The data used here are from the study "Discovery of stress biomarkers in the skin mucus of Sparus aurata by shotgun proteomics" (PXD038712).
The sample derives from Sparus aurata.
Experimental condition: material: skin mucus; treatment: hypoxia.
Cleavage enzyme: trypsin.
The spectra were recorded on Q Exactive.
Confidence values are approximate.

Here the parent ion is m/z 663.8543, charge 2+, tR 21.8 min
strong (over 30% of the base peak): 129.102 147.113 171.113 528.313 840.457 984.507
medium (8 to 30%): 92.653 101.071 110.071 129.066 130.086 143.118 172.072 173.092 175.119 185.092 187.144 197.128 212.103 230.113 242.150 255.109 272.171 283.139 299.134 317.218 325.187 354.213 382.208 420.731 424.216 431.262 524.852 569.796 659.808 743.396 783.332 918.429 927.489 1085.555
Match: LGATGSPSQPNAVK
Assignment confidence: 99%
Molecular formula: C56H95N17O20; Precursor error: +0.1 ppm; Explained intensity: 75%; Bond coverage: 9 of 13; Species: Sparus aurata; Observed mass: 1325.694 Da; Order not fixed by the main ion series: L1-G2, P7-Q9, A12-V13
Peak identities: 101.07 Q immonium, 129.07 internal GA, 129.10 y1-H2O, 130.09 y1-NH3, 143.12 a2, 147.11 y1, 171.11 b2, 173.09 internal AT, 185.09 internal SP, 212.10 internal PN, 230.11 internal GAT, 242.15 b3, 283.14 internal PNA, 317.22 y3, 325.19 b4-H2O, 382.21 b5-H2O, 420.73 y8(2+), 431.26 y4, 528.31 y5, 569.80 y12-H2O(2+), 840.46 y8, 927.49 y9, 984.51 y10, 1085.56 y11